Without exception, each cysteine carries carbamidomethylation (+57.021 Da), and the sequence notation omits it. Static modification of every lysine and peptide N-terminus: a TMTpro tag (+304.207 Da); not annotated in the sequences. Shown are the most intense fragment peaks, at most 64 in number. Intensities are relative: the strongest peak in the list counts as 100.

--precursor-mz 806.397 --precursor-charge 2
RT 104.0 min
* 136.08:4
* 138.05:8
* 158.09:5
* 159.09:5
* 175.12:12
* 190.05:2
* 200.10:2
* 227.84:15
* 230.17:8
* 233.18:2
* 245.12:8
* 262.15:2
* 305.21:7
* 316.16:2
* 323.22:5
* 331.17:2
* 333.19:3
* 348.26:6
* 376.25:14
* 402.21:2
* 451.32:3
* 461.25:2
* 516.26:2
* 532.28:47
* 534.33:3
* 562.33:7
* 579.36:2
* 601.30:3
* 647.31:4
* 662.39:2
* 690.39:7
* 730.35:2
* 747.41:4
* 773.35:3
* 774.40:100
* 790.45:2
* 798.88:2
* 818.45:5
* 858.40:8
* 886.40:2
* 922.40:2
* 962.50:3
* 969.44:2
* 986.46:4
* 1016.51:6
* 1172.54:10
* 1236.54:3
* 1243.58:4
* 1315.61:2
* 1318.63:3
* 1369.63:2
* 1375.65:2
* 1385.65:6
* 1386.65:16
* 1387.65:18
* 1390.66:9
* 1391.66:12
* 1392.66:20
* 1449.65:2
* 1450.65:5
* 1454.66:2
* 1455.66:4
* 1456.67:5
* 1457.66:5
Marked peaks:
175.12: y1 +R
262.15: y2 +S
333.19: y3 +A
461.25: y5 +GA
532.28: y6 +A
647.31: y7 +D
922.40: y10 +GAM[Oxidation]
1236.54: y12 +WQ
376.25: b1 +A
562.33: b2 +W
690.39: b3 +Q
747.41: b4 +G
818.45: b5 +A
158.09: y1-NH3
245.12: y2-NH3
316.16: y3-NH3
730.35: y8-CH4SO
858.40: y10-CH4SO
986.46: y11-CH4SO
1172.54: y12-CH4SO
1016.51: b7-CH4SO
348.26: a1
534.33: a2
662.39: a3
790.45: a5
774.40: parent-CH4SO(2+)
200.10: AGA internal
159.09: immonium W
305.21: intact tag
Proposed sequence: AWQGAM[Oxidation]DAGAASR
Assignment confidence: almost certain
Theoretical neutral mass: 1610.7796 Da
Bonds covered: 11 of 12
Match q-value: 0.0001
Stretches of unproven order: G9-A10

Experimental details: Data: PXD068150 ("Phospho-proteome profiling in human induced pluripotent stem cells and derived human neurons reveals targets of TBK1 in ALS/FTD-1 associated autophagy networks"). Sample from Homo sapiens. Conditions of this sample: method: TMTpro 18-plex, Orbitrap HCD MS2. Proteins were digested with trypsin. Dissociation method: HCD.